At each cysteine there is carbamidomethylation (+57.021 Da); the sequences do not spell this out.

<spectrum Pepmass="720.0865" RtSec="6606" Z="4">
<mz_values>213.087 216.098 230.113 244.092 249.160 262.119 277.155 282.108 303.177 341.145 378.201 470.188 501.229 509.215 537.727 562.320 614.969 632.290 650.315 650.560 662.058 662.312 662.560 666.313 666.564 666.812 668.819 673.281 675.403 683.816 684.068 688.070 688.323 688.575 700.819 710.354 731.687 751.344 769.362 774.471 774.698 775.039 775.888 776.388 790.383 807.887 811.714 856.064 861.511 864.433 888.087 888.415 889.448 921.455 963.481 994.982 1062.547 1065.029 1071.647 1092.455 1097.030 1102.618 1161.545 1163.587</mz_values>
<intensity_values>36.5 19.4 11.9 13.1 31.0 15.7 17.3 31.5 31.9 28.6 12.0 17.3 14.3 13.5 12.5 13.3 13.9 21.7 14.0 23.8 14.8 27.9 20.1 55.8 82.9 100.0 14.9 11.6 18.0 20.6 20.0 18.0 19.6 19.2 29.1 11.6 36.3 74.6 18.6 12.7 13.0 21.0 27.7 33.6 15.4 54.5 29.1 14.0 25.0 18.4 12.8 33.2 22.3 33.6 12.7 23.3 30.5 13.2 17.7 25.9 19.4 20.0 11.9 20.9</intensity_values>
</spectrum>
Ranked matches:
  AGSPDQEGFFNLLTHVQGDRM[+15.9949]EEQR (prob. 0.90)
Chemical formula: C121H185N37O43S
Calculated mass: 2876.3148 Da
Intensity explained: 53%
Protein: Purkinje cell protein 2 (Pcp2, P12660)
Position in protein: 2-26
Organism: Mus musculus
Order not shown by the fragments: A1-G2, P4-Q6, G8-F9, F10-N11, V16-Q17, G18-E23, Q24-R25
Ion assignments:
| m/z | ion |
|---|---|
| 666.81 | y22^4 M+2 |
| 666.56 | y22^4 M+1 |
| 751.34 | y12^2 |
| 666.31 | y22^4 |
| 807.89 | b15^2 |
| 731.69 | y18^3 |
| 921.46 | b17^2 |
| 888.42 | y22^3 M+1 |
| 303.18 | y2 |
| 700.82 | y11^2 |
| 341.15 | int PDQ |
| 994.98 | y16^2 |
| 632.29 | y10^2 |
| 775.04 | y19^3 M+1 |
| 688.32 | y23^4 M+1 |
| 1097.03 | y18^2 |
| 216.10 | b3 |
| 688.58 | y23^4 M+2 |
| 864.43 | y14^2 |
| 688.07 | y23^4 |
| 470.19 | int PDQE |
| 668.82 | y11-CH4SO^2 |
| 501.23 | y12^3 |
| 1065.03 | y18-CH4SO^2 |
| 774.70 | y19^3 |
| 888.09 | y22^3 |
| 1161.55 | y19^2 |

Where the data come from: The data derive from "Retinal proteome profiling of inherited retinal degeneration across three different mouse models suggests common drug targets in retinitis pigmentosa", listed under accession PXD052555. Source organism: Mus musculus. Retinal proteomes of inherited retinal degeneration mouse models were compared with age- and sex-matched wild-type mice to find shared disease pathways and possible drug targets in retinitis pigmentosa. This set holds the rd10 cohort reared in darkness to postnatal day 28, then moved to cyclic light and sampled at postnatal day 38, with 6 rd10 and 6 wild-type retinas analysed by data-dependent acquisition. Frozen retinas ground in liquid nitrogen, lysed in SDC buffer, reduced with TCEP, alkylated with chloroacetamide, digested with Lys-C and trypsin, desalted on C18; label-free DDA LC-MS/MS on Q Exactive, MaxQuant/MaxLFQ quantification. Experimental condition: material: retina; genotype: Pde6b rd10 homozygous; health: retinitis pigmentosa model; time: postnatal day 38; setting: dark rearing to postnatal day 28, then cyclic light rearing for 9 days; sex: male. Enzyme used for proteolysis: trypsin. The instrument was Q Exactive, and the fragmentation method was HCD.